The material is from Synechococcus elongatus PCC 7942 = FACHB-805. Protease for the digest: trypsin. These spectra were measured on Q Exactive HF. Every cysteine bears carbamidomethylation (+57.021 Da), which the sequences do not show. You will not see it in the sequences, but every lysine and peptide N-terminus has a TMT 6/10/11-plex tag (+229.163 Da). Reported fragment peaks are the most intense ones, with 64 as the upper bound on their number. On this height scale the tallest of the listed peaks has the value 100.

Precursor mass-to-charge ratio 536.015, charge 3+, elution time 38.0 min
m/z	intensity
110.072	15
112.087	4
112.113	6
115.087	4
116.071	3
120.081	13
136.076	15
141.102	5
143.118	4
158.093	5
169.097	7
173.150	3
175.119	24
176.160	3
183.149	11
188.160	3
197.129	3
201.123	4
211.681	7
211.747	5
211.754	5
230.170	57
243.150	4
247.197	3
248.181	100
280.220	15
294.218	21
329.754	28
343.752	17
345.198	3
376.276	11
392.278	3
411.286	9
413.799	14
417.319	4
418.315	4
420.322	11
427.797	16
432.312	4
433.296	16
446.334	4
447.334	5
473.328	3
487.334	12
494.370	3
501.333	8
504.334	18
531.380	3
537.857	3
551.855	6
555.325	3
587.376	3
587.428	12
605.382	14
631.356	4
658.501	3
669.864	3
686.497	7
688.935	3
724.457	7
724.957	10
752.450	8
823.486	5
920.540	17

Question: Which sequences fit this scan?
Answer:
  KVPAFTAGK | high

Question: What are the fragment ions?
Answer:
mz,ion
120.081,Imm-F
230.170,cleaved tag
294.218,b_1++
343.752,b_2++
376.276,y_1
392.278,b_3++
427.797,b_4++
433.296,y_2
501.333,b_5++
504.334,y_3
551.855,b_6++
587.376,b_7++
587.428,b_1
605.382,y_4
658.501,a_2
686.497,b_2
752.450,y_5
823.486,y_6
920.540,y_7

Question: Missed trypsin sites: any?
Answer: 1: after K1.

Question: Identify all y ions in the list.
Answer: y1, y2, y3, y4, y5, y6 and y7.

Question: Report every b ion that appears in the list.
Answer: b1, b2, b3, b4, b5, b6 and b7.